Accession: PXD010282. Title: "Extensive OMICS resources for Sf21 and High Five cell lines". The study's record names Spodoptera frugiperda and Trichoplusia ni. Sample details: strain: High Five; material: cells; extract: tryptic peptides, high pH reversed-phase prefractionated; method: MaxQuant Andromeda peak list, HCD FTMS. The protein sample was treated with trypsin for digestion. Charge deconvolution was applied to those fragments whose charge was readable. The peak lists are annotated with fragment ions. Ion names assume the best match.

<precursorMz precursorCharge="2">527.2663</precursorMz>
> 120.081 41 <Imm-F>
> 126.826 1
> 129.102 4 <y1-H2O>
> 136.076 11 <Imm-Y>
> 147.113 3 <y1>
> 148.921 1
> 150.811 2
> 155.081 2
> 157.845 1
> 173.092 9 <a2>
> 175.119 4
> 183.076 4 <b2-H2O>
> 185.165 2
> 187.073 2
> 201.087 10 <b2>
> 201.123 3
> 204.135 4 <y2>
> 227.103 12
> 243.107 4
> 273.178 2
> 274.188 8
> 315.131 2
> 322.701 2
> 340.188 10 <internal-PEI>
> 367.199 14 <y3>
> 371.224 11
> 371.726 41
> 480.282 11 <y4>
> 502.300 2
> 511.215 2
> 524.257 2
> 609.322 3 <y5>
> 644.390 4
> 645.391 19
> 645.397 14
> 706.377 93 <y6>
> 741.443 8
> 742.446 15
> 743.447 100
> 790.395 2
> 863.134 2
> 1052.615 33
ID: EAFPEIYGK (0.99)
PTMs: none; Calculated monoisotopic mass: 1052.5179 Da; Mass error: +0.2 ppm; Share of listed intensity explained: 42%; Backbone bonds with an ion: 7 of 8; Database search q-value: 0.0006